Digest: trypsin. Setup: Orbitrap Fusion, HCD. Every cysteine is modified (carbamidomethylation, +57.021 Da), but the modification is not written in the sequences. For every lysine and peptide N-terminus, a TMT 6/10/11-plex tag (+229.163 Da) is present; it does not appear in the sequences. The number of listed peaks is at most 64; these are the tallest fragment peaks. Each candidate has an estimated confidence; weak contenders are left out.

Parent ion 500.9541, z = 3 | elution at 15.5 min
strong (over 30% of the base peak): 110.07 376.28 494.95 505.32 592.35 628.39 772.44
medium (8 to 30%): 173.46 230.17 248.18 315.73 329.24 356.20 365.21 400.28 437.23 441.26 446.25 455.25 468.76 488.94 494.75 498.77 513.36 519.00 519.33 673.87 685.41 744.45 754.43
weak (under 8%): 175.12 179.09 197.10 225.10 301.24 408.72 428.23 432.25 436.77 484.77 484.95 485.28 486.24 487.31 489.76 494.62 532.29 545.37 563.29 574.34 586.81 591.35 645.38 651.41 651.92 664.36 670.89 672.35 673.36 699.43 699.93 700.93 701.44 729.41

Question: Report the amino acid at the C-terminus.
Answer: K = lysine.

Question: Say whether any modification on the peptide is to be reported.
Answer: Yes. Reportable: deamidation on N4.

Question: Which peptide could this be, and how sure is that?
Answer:
1. VALN(+0.98)GSHSEK, very high, 99%

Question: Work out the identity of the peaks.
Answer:
m/z 110.07: imm(H)
m/z 197.10: internal-SH-CO
m/z 225.10: internal-SH
m/z 230.17: whole tag
m/z 301.24: a_1
m/z 329.24: b_1
m/z 356.20: y_4-H2O²⁺
m/z 365.21: y_4²⁺
m/z 376.28: y_1
m/z 400.28: b_2
m/z 408.72: y_5²⁺
m/z 428.23: y_6-H2O²⁺
m/z 437.23: y_6²⁺
m/z 446.25: b_7-H2O²⁺
m/z 455.25: b_7²⁺
m/z 486.24: y_7-NH3²⁺
m/z 487.31: y_2-H2O
m/z 489.76: b_8-H2O²⁺
m/z 494.75: y_7²⁺
m/z 494.95: prec-H2O³⁺
m/z 498.77: b_8²⁺
m/z 505.32: y_2
m/z 513.36: b_3
m/z 563.29: b_9²⁺
m/z 574.34: y_3-H2O
m/z 586.81: y_9²⁺
m/z 592.35: y_3
m/z 628.39: b_4
m/z 685.41: b_5
m/z 729.41: y_4
m/z 744.45: a_6
m/z 754.43: b_6-H2O
m/z 772.44: b_6

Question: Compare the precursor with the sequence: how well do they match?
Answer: The calculated m/z comes out at 500.9523, for an error of +3.7 ppm.

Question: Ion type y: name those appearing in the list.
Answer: y1, y2, y3, y4, y5, y6, y7 and y9.

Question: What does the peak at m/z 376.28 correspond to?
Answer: The annotation at m/z 376.28 is y_1, which stands for the last residue (K), charge 1+.

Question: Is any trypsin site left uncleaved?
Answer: No missed sites.